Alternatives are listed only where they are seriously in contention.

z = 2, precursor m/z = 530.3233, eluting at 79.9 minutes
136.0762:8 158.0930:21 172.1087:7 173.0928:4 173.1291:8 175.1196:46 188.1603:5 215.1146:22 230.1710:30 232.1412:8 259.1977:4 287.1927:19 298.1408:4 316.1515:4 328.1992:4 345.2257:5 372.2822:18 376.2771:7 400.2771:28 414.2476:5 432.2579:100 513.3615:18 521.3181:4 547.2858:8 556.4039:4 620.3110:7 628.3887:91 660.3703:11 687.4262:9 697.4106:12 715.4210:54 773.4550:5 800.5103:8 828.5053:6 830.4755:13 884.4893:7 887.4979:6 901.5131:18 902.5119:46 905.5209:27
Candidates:
* (+229.16)-IGVELSGR: weak, 50%
* (+229.16)-GIVELSGR: very weak, 25%
* (+229.16)-IGVESLGR: very weak, 15%
Two adjacent residues could be the other way round.
Peak identities (first sequence):
136.0762 8 unknown
158.0930 21 y1-NH3+
172.1087 7 unknown
173.0928 4 unknown
173.1291 8 unknown
175.1196 46 y1+
188.1603 5 unknown
215.1146 22 y2-NH3+
230.1710 30 tag ion
232.1412 8 y2+
259.1977 4 unknown
287.1927 19 unknown
298.1408 4 unknown
316.1515 4 unknown
328.1992 4 unknown
345.2257 5 unknown
372.2822 18 a2+
376.2771 7 unknown
400.2771 28 b2+
414.2476 5 y4-H2O+
432.2579 100 y4+
513.3615 18 unknown
521.3181 4 p-H2O++
547.2858 8 unknown
556.4039 4 unknown
620.3110 7 unknown
628.3887 91 b4+
660.3703 11 y6+
687.4262 9 unknown
697.4106 12 unknown
715.4210 54 unknown
773.4550 5 unknown
800.5103 8 a6+
828.5053 6 b6+
830.4755 13 unknown
884.4893 7 unknown
887.4979 6 unknown
901.5131 18 unknown
902.5119 46 unknown
905.5209 27 unknown

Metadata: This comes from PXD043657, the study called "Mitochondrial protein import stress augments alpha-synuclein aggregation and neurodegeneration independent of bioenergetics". The analysed material came from Mus musculus. Sample conditions: material: spinal cord, Triton X-100 insoluble fraction; extract: 0.5% Triton X-100 insoluble fraction. The peptides come from proteins digested with trypsin. Mass spectrometer used: Orbitrap Fusion Lumos.